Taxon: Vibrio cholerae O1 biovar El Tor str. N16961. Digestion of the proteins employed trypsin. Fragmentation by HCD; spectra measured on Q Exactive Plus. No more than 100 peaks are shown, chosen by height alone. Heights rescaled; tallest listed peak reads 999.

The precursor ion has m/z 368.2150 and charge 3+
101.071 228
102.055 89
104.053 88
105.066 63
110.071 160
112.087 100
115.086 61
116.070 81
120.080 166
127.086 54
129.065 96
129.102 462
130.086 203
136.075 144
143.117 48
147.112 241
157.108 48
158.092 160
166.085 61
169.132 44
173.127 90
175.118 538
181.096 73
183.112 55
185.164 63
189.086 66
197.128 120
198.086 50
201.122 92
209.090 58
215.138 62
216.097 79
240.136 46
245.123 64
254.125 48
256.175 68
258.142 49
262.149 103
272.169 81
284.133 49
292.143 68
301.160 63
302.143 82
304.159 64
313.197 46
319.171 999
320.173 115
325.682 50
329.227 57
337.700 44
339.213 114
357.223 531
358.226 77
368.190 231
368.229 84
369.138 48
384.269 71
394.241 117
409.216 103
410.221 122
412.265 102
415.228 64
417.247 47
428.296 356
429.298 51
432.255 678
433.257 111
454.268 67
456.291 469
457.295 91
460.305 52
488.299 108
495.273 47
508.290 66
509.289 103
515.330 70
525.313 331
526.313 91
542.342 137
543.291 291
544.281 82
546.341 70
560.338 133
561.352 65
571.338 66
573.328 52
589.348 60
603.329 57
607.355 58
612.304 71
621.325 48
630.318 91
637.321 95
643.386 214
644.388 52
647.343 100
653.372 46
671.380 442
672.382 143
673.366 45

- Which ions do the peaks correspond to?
  y1 +R	175.118
y2 +S	262.149
y3 +G	319.171
y4 +L	432.255
y6 +SQ	647.343
b2 +RV	256.175
b3 +T	357.223
b4 +V	456.291
b6 +SQ	671.380
y1-H2O	157.108
y1-NH3	158.092
y2-NH3	245.123
y3-H2O	301.160
y3-NH3	302.143
y4-NH3	415.228
y5-NH3	543.291
y6-NH3	630.318
b2-NH3++	120.080
b3-H2O	339.213
b5-H2O	525.313
b6-H2O	653.372
a3	329.227
a4	428.296
a6	643.386
internal VT-CO	173.127
internal VT-H2O	183.112
internal SQ-H2O	198.086
internal VT	201.122
internal SQ	216.097
internal LGS	258.142
immonium Q	101.071
immonium R-NH3	112.087
y3 isotope	320.173
b3 isotope	358.226
a4 isotope	429.298
y4 isotope	433.257
b4 isotope	457.295
b5-H2O isotope	526.313
a6 isotope	644.388
b6 isotope	672.382

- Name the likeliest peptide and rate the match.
  #1 RVTVSQLGSR [99%]

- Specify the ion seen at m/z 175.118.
  The signal at m/z 175.118 is annotated y1: the last residue (R), charge 1+.